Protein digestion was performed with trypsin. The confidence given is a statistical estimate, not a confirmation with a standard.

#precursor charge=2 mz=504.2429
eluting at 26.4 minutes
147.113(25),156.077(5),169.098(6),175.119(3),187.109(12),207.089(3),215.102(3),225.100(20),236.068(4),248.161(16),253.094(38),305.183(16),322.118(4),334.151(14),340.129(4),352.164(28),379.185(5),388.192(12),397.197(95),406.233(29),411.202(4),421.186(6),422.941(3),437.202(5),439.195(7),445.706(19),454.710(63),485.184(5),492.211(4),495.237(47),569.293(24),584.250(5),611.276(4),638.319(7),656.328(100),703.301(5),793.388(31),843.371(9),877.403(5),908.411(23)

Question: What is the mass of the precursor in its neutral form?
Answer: Applying (m/z − 1.00728) × 2 yields 1006.471 Da.

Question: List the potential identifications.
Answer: VDHSYTGTK
How sure: confident
Close rivals: none found

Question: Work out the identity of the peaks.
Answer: y(6) at 656.33; y(7)++ at 397.20; y(8)++ at 454.71; parent-H2O++ at 495.24; int. DH at 253.09; y(7) at 793.39; y(4) at 406.23; b(3) at 352.16; y(1) at 147.11; y(5) at 569.29; y(8) at 908.41; int. HS at 225.10; y(8)-H2O++ at 445.71; y(3) at 305.18; y(2) at 248.16; b(3)-H2O at 334.15; a(2) at 187.11; y(7)-H2O++ at 388.19; b(8)-H2O at 843.37; y(6)-H2O at 638.32; b(4) at 439.20; b(4)-H2O at 421.19; b(6) at 703.30; b(5)-H2O at 584.25; int. DHS at 340.13; a(4) at 411.20; int. DHS-H2O at 322.12; int. HS-H2O at 207.09; b(2) at 215.10

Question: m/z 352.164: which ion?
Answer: At m/z 352.164: b(3), corresponding to the first 3 residues (VDH), charge 1+.

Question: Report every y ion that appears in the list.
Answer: y1, y2, y3, y4, y5, y6, y7 and y8.

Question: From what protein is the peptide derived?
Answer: 110 kDa U5 small nuclear ribonucleoprotein component CLO (CLO, Q9LNC5), residues 463 to 471; it is shared, with other genes numbering 7.